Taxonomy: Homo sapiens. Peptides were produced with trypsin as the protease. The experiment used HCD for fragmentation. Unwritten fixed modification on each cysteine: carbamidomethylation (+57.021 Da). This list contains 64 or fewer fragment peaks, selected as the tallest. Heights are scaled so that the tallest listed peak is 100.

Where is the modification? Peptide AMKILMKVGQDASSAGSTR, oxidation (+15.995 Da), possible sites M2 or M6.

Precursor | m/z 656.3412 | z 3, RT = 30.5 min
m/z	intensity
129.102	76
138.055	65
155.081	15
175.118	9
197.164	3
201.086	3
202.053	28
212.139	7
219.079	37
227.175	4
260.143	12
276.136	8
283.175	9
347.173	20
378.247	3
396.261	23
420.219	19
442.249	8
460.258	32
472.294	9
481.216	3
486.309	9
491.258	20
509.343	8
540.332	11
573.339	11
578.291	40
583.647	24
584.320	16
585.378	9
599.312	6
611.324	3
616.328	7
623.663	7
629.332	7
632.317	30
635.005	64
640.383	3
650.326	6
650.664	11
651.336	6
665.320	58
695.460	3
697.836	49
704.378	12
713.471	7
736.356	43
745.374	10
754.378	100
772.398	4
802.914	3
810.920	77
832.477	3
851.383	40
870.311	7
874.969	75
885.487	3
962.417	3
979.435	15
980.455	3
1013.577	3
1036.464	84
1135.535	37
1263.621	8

The position is M2, as in AM(+15.99)KILMKVGQDASSAGSTR. The ions y15²⁺ at 754.378, y16²⁺ at 810.920 and y17²⁺ at 874.969 fit M2 and not M6.

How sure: 0.99
Assignments:
  155.08 b2-CH4SO
  175.12 y1
  219.08 b2
  227.18 IL internal
  260.14 MK internal
  276.14 M(+15.99)K internal
  283.18 b3-CH4SO
  347.17 b3
  396.26 b4-CH4SO
  420.22 y4
  442.25 b4-H2O
  460.26 b4
  472.29 LMKV internal
  481.22 y10-H2O²⁺
  486.31 KILM internal
  491.26 y5
  509.34 b5-CH4SO
  573.34 b5
  578.29 y6
  583.65 y17³⁺
  616.33 b11²⁺
  632.32 y13²⁺
  635.01 p-CH4SO³⁺
  640.38 b6-CH4SO
  650.66 p-NH3³⁺
  665.32 y7
  697.84 y14²⁺
  704.38 b6
  736.36 y8
  745.37 y15-H2O²⁺
  754.38 y15²⁺
  802.91 b16²⁺
  810.92 y16²⁺
  832.48 b7
  851.38 y9
  874.97 y17²⁺
  962.42 y10-NH3
  979.44 y10
  1036.46 y11
  1135.54 y12
  1263.62 y13